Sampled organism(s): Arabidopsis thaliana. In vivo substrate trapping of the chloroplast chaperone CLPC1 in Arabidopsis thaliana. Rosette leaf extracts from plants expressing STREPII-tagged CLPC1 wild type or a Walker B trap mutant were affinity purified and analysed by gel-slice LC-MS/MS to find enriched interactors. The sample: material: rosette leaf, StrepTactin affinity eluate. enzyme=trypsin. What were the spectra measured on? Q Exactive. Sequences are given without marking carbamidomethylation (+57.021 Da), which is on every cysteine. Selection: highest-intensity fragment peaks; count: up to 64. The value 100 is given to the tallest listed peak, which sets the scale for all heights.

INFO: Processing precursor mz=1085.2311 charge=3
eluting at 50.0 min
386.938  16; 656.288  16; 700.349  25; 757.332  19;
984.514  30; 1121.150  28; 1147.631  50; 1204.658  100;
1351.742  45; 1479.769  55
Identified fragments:
- 1147.631: y10
- 1204.658: y11
- 1351.742: y12
- 1479.769: y14
- 656.288: internal PESNLD
Sequence: IITPESNLDPFDGLYVGAFGPYGTEIVQLK (prob. 0.60)